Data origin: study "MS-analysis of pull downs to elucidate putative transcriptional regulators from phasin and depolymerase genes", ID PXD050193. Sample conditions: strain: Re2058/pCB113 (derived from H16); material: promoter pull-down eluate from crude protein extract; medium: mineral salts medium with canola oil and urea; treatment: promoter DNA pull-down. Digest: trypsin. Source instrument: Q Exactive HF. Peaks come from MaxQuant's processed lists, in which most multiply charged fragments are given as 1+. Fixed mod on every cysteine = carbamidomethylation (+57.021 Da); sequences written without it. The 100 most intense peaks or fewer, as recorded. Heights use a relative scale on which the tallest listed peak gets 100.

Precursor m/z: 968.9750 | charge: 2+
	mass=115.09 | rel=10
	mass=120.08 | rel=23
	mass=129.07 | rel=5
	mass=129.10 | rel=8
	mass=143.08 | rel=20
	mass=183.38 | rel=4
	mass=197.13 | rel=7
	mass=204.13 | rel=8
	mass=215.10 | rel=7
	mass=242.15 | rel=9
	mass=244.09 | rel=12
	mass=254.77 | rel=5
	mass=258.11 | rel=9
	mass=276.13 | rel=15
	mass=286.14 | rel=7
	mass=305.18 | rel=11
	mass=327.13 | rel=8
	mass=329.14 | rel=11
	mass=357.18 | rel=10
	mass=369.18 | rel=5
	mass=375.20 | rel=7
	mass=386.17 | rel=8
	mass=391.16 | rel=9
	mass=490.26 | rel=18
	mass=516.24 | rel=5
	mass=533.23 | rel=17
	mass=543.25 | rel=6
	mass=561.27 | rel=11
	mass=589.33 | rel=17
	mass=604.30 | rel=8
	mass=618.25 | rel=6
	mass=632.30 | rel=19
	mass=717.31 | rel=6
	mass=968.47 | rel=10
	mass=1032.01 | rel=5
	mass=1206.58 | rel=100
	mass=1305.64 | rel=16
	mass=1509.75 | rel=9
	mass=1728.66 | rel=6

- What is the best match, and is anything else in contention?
  * AAVDAGFVPNDYQVGQTGK | almost certain

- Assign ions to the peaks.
  a2+ at 115.09, imm(F) at 120.08, int AG at 129.07, y1-H2O+ at 129.10, b2+ at 143.08, int VP at 197.13, y2+ at 204.13, int VD at 215.10, b3+ at 242.15, int DAG at 244.09, int AGF at 276.13, int AVD at 286.14, y3+ at 305.18, int PND at 327.13, b4+ at 357.18, int AGFV at 375.20, int DAGF at 391.16, y5+ at 490.26, y6+ at 589.33, int PNDYQ at 618.25, b7+ at 632.30, y11+ at 1206.58, y12+ at 1305.64, y14+ at 1509.75

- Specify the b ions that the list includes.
  b2, b3, b4 and b7.

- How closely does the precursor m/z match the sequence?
  m/z calculated: 968.9736. Resulting error: +1.4 ppm.

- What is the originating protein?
  Electron transfer flavoprotein subunit alpha (fixB, Q0KDF9), residues 230 to 248.

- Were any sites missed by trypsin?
  Zero missed sites.